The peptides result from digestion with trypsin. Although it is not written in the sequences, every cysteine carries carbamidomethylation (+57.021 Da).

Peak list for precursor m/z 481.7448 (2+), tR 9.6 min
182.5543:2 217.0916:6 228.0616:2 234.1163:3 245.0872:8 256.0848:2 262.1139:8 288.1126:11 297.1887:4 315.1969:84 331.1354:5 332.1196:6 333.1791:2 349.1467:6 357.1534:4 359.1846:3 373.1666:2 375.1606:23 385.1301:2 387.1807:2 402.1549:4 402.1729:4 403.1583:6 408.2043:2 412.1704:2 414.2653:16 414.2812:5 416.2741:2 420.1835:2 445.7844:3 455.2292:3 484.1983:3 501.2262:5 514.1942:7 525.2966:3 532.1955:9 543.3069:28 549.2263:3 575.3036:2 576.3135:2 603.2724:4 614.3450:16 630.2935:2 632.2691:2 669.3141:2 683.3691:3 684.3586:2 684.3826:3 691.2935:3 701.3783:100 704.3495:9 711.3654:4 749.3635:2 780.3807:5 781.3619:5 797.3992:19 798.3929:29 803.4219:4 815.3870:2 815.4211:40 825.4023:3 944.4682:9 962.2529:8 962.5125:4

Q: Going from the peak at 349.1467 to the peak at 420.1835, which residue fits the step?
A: Between the peaks lies a gap of 71.0368, matching alanine (A), for which the residue mass is 71.0371.

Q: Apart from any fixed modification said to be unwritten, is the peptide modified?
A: No reportable modification.

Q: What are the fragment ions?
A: 297.19 (y3-H2O); 315.20 (y3); 331.14 (b3-H2O); 332.12 (b3-NH3); 349.15 (b3); 402.17 (b4-H2O); 403.16 (b4-NH3); 414.27 (y4); 420.18 (b4); 525.30 (y5-H2O); 532.20 (b5-NH3); 543.31 (y5); 549.23 (b5); 614.35 (y6)

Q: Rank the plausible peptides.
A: YNAAEVPAK
Assignment confidence: good, 95%

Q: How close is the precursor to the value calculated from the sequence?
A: Computed m/z 481.7507, giving -12.3 ppm error.

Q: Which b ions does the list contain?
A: b3, b4 and b5.

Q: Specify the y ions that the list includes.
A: y3, y4, y5 and y6.

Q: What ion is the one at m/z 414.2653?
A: Peak at m/z 414.2653, assigned y4: the last 4 residues (VPAK), charge 1+.